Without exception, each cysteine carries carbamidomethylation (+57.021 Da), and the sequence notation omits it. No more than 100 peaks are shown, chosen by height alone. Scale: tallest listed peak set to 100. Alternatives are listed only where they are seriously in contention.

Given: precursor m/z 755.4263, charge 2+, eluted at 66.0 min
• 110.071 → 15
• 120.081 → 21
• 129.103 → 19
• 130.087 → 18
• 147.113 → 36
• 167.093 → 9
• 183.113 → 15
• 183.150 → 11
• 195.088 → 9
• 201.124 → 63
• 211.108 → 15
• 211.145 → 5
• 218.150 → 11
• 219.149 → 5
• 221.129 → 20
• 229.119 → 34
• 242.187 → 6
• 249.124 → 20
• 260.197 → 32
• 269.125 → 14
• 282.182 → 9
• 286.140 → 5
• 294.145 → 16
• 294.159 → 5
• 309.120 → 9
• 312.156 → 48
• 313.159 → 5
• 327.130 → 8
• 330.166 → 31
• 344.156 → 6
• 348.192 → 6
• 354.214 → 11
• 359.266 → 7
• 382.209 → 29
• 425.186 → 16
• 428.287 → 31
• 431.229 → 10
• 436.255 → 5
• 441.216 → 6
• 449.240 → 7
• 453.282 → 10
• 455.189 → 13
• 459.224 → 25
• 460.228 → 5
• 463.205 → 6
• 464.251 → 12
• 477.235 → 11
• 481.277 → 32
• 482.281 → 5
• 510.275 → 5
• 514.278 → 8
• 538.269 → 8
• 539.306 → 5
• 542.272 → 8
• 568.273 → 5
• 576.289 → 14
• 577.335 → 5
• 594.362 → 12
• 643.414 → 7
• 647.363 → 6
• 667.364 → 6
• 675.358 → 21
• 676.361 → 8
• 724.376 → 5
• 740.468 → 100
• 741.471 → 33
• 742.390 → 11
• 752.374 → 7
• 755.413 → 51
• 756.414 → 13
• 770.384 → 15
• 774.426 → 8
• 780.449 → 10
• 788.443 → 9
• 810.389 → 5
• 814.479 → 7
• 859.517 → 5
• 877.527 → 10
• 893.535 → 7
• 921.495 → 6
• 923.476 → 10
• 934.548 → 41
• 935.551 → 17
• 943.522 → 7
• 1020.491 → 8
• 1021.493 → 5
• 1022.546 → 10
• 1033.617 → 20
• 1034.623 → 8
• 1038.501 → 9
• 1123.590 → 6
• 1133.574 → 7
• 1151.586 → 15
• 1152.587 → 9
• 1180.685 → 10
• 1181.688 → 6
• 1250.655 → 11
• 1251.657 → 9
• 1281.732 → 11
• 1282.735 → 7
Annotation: y1 147.113 | y2 260.197 | y3 359.266 | y6 643.414 | y7 740.468 | y8 877.527 | y9 934.548 | y10 1033.617 | y11 1180.685 | y12 1281.732 | b2 229.119 | b3 330.166 | b4 477.235 | b7 770.384 | b10 1038.501 | b11 1151.586 | b12 1250.655 | y1-H2O 129.103 | y1-NH3 130.087 | y2-H2O 242.187 | b2-H2O 211.108 | b3-H2O 312.156 | b4-H2O 459.224 | b7-H2O 752.374 | b10-H2O 1020.491 | b11-H2O 1133.574 | a2 201.124 | a4 449.240 | a7 742.390 | a11 1123.590 | internal-GH-CO 167.093 | internal-GH 195.088 | internal-TF-CO 221.129 | internal-TF 249.124 | internal-PGN 269.125 | internal-VGH 294.159 | internal-VTF 348.192 | internal-PGNL 382.209 | internal-PGNLV 481.277 | internal-PGNLVI 594.362 | immonium H 110.071 | immonium F 120.081 | b3-H2O 13C 313.159 | b4-H2O 13C 460.228 | internal-PGNLV 13C 482.281 | y7 13C 741.471 | y9 13C 935.551 | b10-H2O 13C 1021.493 | y10 13C 1034.623 | b11 13C 1152.587 | y11 13C 1181.688 | b12 13C 1251.657 | y12 13C 1282.735
Possible peptides: {"EVTFVGHPGNLVIK": "firm, 99%"}
PTMs: none; Molecular formula: C70H112N18O19; Monoisotopic mass: 1508.8351 Da; Observed mass: 1508.838 Da

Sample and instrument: The sample is from Homo sapiens. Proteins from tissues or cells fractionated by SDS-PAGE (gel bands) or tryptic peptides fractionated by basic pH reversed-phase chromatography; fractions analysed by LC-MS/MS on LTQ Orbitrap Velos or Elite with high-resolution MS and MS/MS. Sample details: clinical group: histologically normal; time: fetal; material: placenta; extract: basic reversed-phase peptide fractionation; method: basic reversed-phase fractionation, LTQ Orbitrap Elite; fraction: 16. Fragmented by HCD.